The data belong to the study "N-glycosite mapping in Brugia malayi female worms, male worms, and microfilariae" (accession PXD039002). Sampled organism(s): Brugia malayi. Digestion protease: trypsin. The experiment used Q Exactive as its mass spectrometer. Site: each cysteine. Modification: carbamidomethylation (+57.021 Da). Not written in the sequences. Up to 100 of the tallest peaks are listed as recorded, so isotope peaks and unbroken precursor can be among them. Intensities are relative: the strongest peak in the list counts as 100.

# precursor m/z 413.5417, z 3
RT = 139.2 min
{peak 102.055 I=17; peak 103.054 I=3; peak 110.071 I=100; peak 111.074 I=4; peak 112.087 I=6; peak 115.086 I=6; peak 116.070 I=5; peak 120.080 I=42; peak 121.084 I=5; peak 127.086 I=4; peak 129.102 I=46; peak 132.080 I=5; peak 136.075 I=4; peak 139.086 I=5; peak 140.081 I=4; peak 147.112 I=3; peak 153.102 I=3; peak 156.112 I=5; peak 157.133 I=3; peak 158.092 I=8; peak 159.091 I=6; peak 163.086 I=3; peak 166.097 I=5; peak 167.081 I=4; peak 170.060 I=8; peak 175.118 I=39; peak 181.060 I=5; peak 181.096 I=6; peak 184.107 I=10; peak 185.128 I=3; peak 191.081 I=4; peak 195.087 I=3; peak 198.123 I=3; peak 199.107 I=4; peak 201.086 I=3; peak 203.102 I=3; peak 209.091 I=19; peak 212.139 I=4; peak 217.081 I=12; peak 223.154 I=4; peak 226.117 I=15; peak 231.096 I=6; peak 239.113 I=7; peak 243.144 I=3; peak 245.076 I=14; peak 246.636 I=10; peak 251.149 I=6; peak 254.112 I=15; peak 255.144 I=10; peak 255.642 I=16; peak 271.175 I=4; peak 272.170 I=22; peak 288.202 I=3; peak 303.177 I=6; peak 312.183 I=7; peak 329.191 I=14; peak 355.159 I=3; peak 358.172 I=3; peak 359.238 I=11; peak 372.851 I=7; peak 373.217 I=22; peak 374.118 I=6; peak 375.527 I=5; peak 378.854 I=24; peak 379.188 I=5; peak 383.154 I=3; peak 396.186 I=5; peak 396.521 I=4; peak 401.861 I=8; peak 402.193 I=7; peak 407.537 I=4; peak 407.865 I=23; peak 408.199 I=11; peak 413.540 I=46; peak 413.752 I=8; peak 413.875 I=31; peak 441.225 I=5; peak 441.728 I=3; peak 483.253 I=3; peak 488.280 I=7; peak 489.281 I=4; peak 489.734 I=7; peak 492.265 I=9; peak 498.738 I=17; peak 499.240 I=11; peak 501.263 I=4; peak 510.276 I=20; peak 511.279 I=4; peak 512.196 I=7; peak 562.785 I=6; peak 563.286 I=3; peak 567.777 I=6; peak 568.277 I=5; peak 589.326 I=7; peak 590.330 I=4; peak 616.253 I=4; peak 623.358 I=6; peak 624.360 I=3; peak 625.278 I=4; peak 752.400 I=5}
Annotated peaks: 110.07 = imm(H); 413.54 = p+++; 175.12 = y1+; 413.88 = p+++ iso1; 407.87 = p-NH3+++; 373.22 = y3+; 272.17 = y2+; 510.28 = y4+; 498.74 = y8++; 102.06 = imm(E); 255.64 = y4++; 226.12 = b2-NH3+; 245.08 = int DE; 217.08 = int DE-CO; 408.20 = p-NH3+++ iso1; 499.24 = y8++ iso1; 246.64 = y4-H2O++; 255.14 = y2-NH3+; 492.27 = y4-H2O+; 158.09 = y1-NH3+; 239.11 = int HT; 312.18 = y5++; 489.73 = y8-H2O++; 251.15 = int LH; 303.18 = y5-H2O++; 181.10 = int TP-H2O; 562.79 = y9++; 623.36 = y5+; 374.12 = int DEE; 112.09 = imm(R-NH3); 375.53 = y9+++; 441.23 = y7++; 752.40 = y6+; 511.28 = y4+ iso1; 199.11 = int TP; 616.25 = b5+; 407.54 = p-H2O+++; 111.07 = imm(H) iso1; 223.15 = int LH-CO; 563.29 = y9++ iso1; 358.17 = b3+; 441.73 = y7++ iso1; 243.14 = b2+; 624.36 = y5+ iso1
Best match: NKDEELHTPR [confident, 99%]
PTMs: none
Calculated monoisotopic mass: 1237.6051 Da
Mass error: -1.5 ppm
Matched intensity: 59%
Bonds covered: 9 of 9
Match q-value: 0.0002
Species: Brugia malayi
Stretches of unproven order: none